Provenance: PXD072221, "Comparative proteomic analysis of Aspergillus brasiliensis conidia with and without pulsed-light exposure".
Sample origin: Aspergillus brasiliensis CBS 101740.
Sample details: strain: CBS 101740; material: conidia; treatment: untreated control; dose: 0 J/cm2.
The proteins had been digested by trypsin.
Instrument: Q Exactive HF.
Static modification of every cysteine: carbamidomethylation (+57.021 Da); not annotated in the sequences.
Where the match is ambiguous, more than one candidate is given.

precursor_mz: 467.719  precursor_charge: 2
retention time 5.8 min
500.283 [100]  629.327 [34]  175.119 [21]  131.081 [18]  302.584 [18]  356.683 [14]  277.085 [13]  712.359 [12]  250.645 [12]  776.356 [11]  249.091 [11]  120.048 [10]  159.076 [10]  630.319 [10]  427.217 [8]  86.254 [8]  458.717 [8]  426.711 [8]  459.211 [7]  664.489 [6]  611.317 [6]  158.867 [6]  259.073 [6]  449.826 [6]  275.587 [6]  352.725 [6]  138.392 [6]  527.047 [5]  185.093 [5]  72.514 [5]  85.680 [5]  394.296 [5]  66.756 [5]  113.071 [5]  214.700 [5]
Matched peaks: y1 +R (175.119); y4 +PVE (500.283); y4++ (250.645); y5 +E (629.327); y6 +M(ox) (776.356); b2 +GT (159.076); y5-H2O (611.317); y6-CH4SO (712.359); a2 (131.081); precursor-H2O++ (458.717); int. TM(ox) (249.091); int. M(ox)E-H2O (259.073); int. M(ox)E (277.085)
Best hit: GTM(ox)EPVER (0.98)
Modified residues: oxidation on M3
Calculated mass: 933.4226 Da
Cleavages seen: 4 of 7
Protein: Endoplasmic reticulum chaperone BIP (ASPBRDRAFT_54786, A0A1L9UND1)
Organism: Aspergillus brasiliensis
Measured neutral mass: 933.423 Da
Order not shown by the fragments: G1-T2, P5-E7